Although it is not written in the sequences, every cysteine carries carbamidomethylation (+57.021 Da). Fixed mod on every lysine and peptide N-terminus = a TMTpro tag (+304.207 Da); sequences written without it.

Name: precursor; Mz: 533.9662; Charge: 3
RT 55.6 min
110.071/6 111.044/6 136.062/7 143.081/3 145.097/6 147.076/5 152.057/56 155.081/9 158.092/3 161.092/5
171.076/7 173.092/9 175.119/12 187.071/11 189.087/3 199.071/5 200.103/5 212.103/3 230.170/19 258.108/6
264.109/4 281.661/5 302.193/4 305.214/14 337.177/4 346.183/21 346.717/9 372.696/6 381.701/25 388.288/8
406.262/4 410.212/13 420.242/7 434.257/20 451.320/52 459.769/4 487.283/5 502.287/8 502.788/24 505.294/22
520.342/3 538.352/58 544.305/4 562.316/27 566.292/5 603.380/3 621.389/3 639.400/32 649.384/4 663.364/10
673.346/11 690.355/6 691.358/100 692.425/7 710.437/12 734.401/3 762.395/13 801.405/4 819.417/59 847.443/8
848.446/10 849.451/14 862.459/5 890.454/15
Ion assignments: 451.320 -> y1; 538.352 -> y2; 639.400 -> y3; 710.437 -> y4; 434.257 -> b1; 505.294 -> b2; 562.316 -> b3; 691.358 -> b4; 762.395 -> b5; 819.417 -> b6; 890.454 -> b7; 520.342 -> y2-H2O; 621.389 -> y3-H2O; 692.425 -> y4-H2O; 346.717 -> y4-H2O++; 487.283 -> b2-H2O; 544.305 -> b3-H2O; 673.346 -> b4-H2O; 801.405 -> b6-H2O; 406.262 -> a1; 663.364 -> a4; 734.401 -> a5; 862.459 -> a7; 143.081 -> internal AA; 145.097 -> internal AT-CO; 155.081 -> internal AT-H2O; 161.092 -> internal TS-CO; 171.076 -> internal TS-H2O; 173.092 -> internal AT; 187.071 -> internal GE; 189.087 -> internal TS; 200.103 -> internal AGA; 258.108 -> internal AGE; 305.214 -> intact tag
Candidates, best first:
1) EAGEAGAATSK (0.99)
Molecular formula: C55[13C]14H116N14[15N]4O24
Mass error: +0.4 ppm
Cleavages seen: 10 of 10
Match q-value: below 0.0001
Source protein: Splicing factor ESS-2 homolog (ESS2, Q96DF8)
Species: Homo sapiens
Neutral mass: 1598.877 Da

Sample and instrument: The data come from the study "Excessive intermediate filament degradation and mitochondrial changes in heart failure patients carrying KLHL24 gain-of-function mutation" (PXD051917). Source species: Homo sapiens. Protease: trypsin. These are HCD spectra acquired on Orbitrap Exploris 480.